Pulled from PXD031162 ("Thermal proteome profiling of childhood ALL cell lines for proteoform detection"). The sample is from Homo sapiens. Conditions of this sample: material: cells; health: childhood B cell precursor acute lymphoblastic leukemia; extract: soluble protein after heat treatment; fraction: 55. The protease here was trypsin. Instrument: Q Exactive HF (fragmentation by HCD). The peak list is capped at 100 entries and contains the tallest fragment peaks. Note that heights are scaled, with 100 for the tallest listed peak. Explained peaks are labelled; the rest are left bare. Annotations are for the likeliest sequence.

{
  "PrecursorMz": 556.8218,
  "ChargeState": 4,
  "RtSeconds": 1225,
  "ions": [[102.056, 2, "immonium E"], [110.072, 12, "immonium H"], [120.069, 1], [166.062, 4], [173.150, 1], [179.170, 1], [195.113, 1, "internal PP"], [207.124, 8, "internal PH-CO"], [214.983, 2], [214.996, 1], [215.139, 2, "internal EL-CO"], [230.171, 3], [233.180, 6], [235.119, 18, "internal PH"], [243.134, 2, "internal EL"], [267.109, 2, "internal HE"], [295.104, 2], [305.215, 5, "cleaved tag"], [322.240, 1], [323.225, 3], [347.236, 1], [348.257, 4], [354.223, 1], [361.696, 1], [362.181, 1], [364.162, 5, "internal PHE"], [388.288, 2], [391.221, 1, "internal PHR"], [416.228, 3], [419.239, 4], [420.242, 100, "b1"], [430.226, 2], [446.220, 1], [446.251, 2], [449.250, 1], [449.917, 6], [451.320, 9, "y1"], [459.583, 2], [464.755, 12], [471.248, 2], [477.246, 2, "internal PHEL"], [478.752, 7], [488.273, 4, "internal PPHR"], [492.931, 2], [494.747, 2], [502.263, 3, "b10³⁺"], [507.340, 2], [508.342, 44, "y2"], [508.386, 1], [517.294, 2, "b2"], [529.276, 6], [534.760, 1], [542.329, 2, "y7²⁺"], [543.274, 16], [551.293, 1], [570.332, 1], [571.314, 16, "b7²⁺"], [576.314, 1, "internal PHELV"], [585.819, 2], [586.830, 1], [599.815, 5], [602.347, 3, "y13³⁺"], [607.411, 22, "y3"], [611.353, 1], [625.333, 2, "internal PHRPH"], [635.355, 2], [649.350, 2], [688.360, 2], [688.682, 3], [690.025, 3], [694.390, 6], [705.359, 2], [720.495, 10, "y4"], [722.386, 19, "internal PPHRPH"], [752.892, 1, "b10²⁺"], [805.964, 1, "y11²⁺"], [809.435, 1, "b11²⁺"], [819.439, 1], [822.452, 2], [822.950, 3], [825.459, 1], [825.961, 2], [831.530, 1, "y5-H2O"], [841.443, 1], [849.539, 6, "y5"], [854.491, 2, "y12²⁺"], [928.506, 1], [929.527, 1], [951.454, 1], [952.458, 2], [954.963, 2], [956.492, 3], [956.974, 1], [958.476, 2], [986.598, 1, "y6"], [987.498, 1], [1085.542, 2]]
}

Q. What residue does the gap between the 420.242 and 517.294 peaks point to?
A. It works out to 97.052, which fits proline (P) (residue mass 97.053).

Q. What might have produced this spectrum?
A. [+304.2071]-DPPHRPHPHELVGK[+304.2071] (99%)

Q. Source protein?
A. Transcription factor p65 (RELA, Q04206), residues 80 to 93.

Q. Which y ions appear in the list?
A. y1, y2, y3, y4, y5, y6, y7, y11, y12 and y13.